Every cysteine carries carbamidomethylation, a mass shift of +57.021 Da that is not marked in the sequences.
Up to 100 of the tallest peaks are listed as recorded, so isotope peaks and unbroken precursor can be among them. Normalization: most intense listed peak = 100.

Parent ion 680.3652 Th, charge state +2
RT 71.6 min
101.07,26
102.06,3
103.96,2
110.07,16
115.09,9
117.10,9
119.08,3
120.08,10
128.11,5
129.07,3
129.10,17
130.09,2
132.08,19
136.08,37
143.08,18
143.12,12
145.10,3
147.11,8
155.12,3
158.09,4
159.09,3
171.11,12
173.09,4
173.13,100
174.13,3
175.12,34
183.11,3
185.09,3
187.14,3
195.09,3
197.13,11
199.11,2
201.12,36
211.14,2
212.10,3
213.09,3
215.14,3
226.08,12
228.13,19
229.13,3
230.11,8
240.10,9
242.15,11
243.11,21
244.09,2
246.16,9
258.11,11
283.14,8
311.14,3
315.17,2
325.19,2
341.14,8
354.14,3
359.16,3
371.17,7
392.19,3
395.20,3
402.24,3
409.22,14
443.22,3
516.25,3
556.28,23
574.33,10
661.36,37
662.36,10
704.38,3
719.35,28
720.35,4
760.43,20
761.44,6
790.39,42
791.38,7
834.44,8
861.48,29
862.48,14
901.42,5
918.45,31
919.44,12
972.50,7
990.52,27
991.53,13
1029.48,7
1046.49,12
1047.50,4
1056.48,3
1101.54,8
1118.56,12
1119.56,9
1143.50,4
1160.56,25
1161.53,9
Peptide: AAVQETVSATLNR
Probability correct: 0.99
Calculated mass: 1358.7154 Da
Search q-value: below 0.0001
Observed mass: 1358.716 Da
Peak labels:
imm(Q): 101.07
imm(E): 102.06
a2: 115.09
b2: 143.08
y1-NH3: 158.09
y1: 175.12
b3: 242.15
internal QET-H2O: 341.14
internal QET: 359.16
y3: 402.24
y5: 574.33
y6: 661.36
y6 isotope: 662.36
y7: 760.43
y7 isotope: 761.44
y8: 861.48
y8 isotope: 862.48
y9-H2O: 972.50
y9: 990.52
y9 isotope: 991.53
y10-NH3: 1101.54
Further peaks fit a co-eluting peptide: TVNQQAYFYAR, 2+, precursor 680.84. Ions: b2 201.12, y2 246.16, b3 315.17, y3 409.22, b4 443.22, y4 556.28, y5 719.35, y6 790.39, y7 918.45

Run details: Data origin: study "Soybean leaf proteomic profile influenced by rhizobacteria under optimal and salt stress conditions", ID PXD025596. The material is from Glycine max. Sample conditions: material: leaf; setting: growth chamber, vermiculite; time: 28 days after planting. Protease: trypsin. What were the spectra measured on? Q Exactive HF.